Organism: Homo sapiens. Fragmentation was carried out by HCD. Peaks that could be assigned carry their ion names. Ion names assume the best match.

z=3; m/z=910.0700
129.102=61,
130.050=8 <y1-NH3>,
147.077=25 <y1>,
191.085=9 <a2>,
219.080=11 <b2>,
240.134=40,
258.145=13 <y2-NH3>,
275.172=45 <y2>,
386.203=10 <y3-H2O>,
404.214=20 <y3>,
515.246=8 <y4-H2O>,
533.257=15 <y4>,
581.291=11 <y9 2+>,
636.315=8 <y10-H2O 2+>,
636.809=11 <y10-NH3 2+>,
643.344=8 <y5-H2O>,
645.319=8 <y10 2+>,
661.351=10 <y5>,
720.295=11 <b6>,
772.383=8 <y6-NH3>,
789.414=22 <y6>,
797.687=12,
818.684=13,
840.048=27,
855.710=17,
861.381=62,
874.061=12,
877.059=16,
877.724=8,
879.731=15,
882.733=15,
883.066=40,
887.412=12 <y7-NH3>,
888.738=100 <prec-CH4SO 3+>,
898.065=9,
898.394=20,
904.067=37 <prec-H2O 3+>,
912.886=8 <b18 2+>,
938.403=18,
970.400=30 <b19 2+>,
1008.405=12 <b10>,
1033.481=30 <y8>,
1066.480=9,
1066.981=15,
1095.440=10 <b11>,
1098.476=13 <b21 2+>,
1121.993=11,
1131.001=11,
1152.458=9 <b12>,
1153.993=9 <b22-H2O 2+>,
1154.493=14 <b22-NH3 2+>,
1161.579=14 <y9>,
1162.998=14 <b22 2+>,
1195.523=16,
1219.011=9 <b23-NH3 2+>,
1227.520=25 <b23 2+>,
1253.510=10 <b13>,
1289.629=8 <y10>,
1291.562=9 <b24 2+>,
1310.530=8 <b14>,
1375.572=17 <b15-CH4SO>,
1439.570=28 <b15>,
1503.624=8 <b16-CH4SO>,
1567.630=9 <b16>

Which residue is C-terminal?
Glutamine (Q)

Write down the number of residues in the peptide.
25 residues long.

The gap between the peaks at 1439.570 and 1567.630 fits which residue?
Spacing 128.060 -> glutamine (Q), residue mass 128.059.

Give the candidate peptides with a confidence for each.
1. M[+15.9949]ASEREGSGSSGTGEQKEDQKEEKQ (high, 99%)

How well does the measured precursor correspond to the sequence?
Using the theoretical m/z of 910.0703, one obtains an error of -0.3 ppm.

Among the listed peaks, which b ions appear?
b2, b6, b10, b11, b12, b13, b14, b15, b16, b18, b19, b21, b22, b23 and b24.

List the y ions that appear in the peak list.
y1, y2, y3, y4, y5, y6, y8, y9 and y10.

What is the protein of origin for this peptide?
Stress-70 protein, mitochondrial (HSPA9, P38646), residues 655 to 679.